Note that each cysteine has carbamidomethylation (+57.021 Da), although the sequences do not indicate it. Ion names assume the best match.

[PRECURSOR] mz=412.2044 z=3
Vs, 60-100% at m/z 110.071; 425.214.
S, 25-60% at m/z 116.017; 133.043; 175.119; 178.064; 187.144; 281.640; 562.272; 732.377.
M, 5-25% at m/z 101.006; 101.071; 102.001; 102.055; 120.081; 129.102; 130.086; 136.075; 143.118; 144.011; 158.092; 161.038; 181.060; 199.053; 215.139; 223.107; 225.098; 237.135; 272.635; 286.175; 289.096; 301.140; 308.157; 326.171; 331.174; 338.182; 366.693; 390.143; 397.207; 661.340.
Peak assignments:
m/z 175.119: y1+
m/z 338.182: y2+
m/z 425.214: y3+
m/z 562.272: y4+
m/z 281.640: y4++
m/z 661.340: y5+
m/z 331.174: y5++
m/z 732.377: y6+
m/z 366.693: y6++
m/z 289.096: b2+
m/z 390.143: b3+
m/z 158.092: y1-NH3+
m/z 272.635: y4-H2O++
m/z 133.043: a1+
m/z 187.144: int TL-CO
m/z 215.139: int TL
m/z 225.098: int HS
m/z 237.135: int VH
m/z 286.175: int TLA
m/z 101.071: imm Q
m/z 110.071: imm H
m/z 136.075: imm Y
Peptide matches:
- CQTLAVHSYR - confident
Mods: only the fixed ones
Molecular formula: C52H83N17O16S
Monoisotopic mass: 1233.5924 Da
Error: -0.9 ppm
Backbone bonds with an ion: 8 of 9
Protein: Coagulation factor XII (F12, D3ZTE0)
Precursor neutral mass: 1233.591 Da

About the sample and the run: Source organism: Rattus norvegicus. The peptides come from proteins digested with trypsin.